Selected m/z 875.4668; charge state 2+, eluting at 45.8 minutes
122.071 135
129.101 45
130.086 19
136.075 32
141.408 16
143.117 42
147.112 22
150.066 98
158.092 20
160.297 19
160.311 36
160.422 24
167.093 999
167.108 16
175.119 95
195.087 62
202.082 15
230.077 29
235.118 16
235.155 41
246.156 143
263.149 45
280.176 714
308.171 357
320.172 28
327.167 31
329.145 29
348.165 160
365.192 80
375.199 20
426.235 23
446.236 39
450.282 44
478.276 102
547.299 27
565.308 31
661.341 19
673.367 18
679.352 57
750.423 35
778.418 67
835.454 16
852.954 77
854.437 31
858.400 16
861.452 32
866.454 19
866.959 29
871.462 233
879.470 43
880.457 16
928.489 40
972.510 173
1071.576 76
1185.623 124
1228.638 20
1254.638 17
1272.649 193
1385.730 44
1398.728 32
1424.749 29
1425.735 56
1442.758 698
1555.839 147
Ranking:
1) H(+57.02)IGLSNVTPTQVAEAR (confidence 60%)
2) (+57.02)-HIGLSNVTPTQVAEAR (confidence 30%)
These differ only in where the modification sits.
Protein: Pyridoxine 4-dehydrogenase (pdxI, P25906); Position in protein: 158-173; Species: Escherichia coli
Interpreted peaks, taking the likeliest candidate: 175.119 = y1+ | 246.156 = y2+ | 375.199 = y3+ | 446.236 = y4+ | 673.367 = y6+ | 871.462 = y8+ | 972.510 = y9+ | 1071.576 = y10+ | 1185.623 = y11+ | 1272.649 = y12+ | 1385.730 = y13+ | 1442.758 = y14+ | 1555.839 = y15+ | 308.171 = b2+ | 365.192 = b3+ | 478.276 = b4+ | 565.308 = b5+ | 679.352 = b6+ | 778.418 = b7+ | 879.470 = b8+ | 158.092 = y1-NH3+ | 854.437 = y8-NH3+ | 1254.638 = y12-H2O+ | 1424.749 = y14-H2O+ | 1425.735 = y14-NH3+ | 547.299 = b5-H2O+ | 661.341 = b6-H2O+ | 861.452 = b8-H2O+ | 167.093 = a1+ | 280.176 = a2+ | 450.282 = a4+ | 750.423 = a7+ | 866.454 = p-H2O++ | 866.959 = p-NH3++ | 202.082 = internal-SN | 327.167 = internal-PTQ | 426.235 = internal-PTQV

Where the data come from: Organism(s): Escherichia coli. The protein sample was treated with trypsin for digestion. Tandem mass spectra were obtained on Q Exactive by means of HCD fragmentation.